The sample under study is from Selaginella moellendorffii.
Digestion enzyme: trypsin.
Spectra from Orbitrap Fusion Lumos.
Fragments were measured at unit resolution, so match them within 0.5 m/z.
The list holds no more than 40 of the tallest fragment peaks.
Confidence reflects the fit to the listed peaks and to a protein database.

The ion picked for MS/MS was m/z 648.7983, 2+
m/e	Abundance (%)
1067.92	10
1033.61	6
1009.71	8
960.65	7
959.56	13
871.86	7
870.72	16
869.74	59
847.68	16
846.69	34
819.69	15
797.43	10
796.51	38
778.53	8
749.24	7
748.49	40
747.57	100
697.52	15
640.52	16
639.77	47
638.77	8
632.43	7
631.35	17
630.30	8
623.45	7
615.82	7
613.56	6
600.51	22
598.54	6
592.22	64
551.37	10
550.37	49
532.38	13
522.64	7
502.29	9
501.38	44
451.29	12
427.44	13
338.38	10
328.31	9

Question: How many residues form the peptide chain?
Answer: The peptide is 10 residues long.

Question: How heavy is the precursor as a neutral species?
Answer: In daltons, 1295.582, from (m/z − 1.00728) × 2.

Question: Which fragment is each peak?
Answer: 338.38: y2; 451.29: b4; 501.38: y3; 502.29: y3 isotope; 532.38: b5-H2O; 550.37: b5; 551.37: b5 isotope; 600.51: y4; 639.77: p-H2O 2+; 697.52: b6; 747.57: y5; 748.49: y5 isotope; 778.53: b7-H2O; 796.51: b7; 797.43: b7 isotope; 846.69: y6; 847.68: y6 isotope; 959.56: b8; 960.65: b8 isotope; 1009.71: y7

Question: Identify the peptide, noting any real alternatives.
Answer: GDDYVFVYYR
Posterior probability: 0.99

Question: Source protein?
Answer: VDE lipocalin domain-containing protein (SELMODRAFT_121553, D8SNX7), residues 183 to 192 (shared; other genes: 1).

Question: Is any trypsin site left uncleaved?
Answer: Missed cleavages: none.